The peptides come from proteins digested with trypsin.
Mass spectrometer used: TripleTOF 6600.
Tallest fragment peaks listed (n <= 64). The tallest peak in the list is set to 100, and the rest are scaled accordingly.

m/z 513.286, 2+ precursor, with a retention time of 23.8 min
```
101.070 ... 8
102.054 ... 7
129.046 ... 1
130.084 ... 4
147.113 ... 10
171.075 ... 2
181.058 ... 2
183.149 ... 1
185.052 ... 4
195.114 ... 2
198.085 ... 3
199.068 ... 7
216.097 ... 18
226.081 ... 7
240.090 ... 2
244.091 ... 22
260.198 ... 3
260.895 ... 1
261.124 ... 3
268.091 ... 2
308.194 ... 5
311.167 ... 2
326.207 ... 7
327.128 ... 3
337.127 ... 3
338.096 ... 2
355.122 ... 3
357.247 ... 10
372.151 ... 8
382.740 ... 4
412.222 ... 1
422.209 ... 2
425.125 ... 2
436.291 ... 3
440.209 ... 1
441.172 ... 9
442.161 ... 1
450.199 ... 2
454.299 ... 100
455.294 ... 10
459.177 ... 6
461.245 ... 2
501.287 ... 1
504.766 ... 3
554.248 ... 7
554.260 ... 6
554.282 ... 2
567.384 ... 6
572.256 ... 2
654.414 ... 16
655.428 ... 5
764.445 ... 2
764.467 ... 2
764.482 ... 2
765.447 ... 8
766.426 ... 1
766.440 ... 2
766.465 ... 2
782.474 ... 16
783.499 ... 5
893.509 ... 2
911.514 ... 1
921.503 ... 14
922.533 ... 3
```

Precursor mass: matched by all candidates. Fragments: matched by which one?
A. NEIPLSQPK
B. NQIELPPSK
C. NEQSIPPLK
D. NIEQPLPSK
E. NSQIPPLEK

C, i.e. NEQSIPPLK. A count of matched b and y ions gives 4 for A, 2 for B, 12 for C, 2 for D and 2 for E.

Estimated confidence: 0.99
Assignments: y1 (147.113), y2 (260.198), y3 (357.247), y4 (454.299), y5 (567.384), y6 (654.414), y7 (782.474), y8 (911.514), b2 (244.091), b3 (372.151), b4 (459.177), b5 (572.256), y1-NH3 (130.084), y4-H2O (436.291), y7-H2O (764.467), y7-NH3 (765.447), y7-H2O 2+ (382.740), y8-H2O (893.509), b2-H2O (226.081), b3-NH3 (355.122), b4-H2O (441.172), b4-NH3 (442.161), b5-H2O (554.260), a2 (216.097), p-NH3 2+ (504.766), internal PP (195.114), internal IPP (308.194), imm(Q) (101.070), imm(E) (102.054), y6 13C (655.428), y7-NH3 13C (766.440)